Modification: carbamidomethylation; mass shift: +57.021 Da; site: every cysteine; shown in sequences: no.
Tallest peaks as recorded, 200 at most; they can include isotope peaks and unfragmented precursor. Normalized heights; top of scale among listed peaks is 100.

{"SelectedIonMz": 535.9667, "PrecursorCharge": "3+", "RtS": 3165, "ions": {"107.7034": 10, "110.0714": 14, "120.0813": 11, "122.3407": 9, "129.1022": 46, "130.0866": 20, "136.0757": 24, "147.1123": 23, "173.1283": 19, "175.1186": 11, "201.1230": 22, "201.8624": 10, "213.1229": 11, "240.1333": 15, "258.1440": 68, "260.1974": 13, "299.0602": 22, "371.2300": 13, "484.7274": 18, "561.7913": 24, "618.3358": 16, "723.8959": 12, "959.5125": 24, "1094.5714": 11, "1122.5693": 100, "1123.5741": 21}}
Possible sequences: {"ISGLIYEET[Formyl]RGVLK": "likely"}
What each peak is: y1-H2O at 129.1022, y1-NH3 at 130.0866, immonium Y at 136.0757, y1 at 147.1123, a2 at 173.1283, b2 at 201.1230, b3-H2O at 240.1333, b3 at 258.1440, y2 at 260.1974, b4 at 371.2300, y9²⁺ at 561.7913, y10²⁺ at 618.3358, y8 at 959.5125, y9 at 1122.5693, y9 M+1 at 1123.5741

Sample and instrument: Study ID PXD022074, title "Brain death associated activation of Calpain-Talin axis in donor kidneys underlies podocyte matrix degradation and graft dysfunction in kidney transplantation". Organism of origin: Homo sapiens. Peptides were produced with trypsin as the protease. The instrument was Q Exactive HF.